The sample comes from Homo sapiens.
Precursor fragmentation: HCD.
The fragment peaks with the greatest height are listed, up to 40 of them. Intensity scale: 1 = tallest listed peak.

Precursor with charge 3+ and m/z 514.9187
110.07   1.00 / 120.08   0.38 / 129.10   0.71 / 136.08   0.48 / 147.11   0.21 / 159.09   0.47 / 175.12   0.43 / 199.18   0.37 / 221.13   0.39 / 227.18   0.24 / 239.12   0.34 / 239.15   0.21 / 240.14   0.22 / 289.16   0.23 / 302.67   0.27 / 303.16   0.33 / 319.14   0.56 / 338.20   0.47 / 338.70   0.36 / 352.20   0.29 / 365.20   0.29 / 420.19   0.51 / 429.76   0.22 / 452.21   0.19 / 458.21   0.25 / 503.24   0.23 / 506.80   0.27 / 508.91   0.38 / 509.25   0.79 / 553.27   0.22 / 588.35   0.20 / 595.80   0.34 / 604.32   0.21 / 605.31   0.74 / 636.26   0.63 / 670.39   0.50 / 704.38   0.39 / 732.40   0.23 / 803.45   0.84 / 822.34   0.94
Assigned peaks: 110.07 (Imm-H); 822.34 (y(6)); 509.25 (p-NH3 3+); 605.31 (b(5)-NH3); 636.26 (y(5)); 319.14 (y(2)); 420.19 (y(3)); 136.08 (Imm-Y); 159.09 (Imm-W); 704.38 (b(6)-NH3); 508.91 (p-H2O 3+); 239.12 (TH internal); 303.16 (b(5)-NH3 2+); 352.20 (b(6)-H2O 2+); 302.67 (b(5)-H2O 2+); 240.14 (b(2)-NH3); 553.27 (b(9)-H2O 2+); 604.32 (b(5)-H2O); 239.15 (b(2)-H2O); 452.21 (y(7)-H2O 2+)
Possible peptides:
#1 QKLDHVWTDTHY | 90%
Mods: none
Monoisotopic mass: 1541.7263 Da
Mass error: +5.2 ppm
Matched intensity: 56%
Organism: Homo sapiens